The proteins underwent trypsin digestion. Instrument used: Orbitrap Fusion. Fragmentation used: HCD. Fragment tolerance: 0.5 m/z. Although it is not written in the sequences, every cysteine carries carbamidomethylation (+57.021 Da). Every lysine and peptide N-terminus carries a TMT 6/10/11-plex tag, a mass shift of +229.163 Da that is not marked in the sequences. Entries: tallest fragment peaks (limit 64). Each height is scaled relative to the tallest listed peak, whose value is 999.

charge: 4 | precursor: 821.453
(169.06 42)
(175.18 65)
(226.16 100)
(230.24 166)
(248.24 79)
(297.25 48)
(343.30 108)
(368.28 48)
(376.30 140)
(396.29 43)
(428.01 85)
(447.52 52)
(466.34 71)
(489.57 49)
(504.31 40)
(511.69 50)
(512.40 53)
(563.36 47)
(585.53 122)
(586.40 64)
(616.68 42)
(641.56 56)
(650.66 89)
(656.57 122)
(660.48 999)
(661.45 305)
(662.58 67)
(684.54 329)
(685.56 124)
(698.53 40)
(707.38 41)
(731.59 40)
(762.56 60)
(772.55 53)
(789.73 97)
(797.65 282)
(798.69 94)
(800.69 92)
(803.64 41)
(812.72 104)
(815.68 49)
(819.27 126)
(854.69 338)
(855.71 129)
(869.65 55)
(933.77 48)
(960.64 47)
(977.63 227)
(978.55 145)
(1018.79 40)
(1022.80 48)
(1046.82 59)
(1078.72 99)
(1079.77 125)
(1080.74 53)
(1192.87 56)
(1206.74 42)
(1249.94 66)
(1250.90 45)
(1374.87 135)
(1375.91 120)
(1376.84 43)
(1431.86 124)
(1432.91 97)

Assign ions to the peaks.
175.18 → y1
343.30 → b1
428.01 → b8(2+) or y8-H2O(2+)
466.34 → y4
563.36 → y5
585.53 → b5
656.57 → a6
660.48 → y6
661.45 → y6 iso1
684.54 → b6
685.56 → b6 iso1
797.65 → b7
798.69 → b7 iso1
819.27 → y15(2+)
854.69 → b8
855.71 → b8 iso1
869.65 → y16(2+)
1022.80 → b10
1079.77 → b11
1192.87 → b12
1249.94 → b13
1250.90 → b13 iso1

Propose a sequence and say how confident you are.
LAGGGVLGPAGLGPAQTPPYRPGPPDPPPPPR (99%)

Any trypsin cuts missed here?
None were missed.

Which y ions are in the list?
y1, y4, y5, y6, y15 and y16.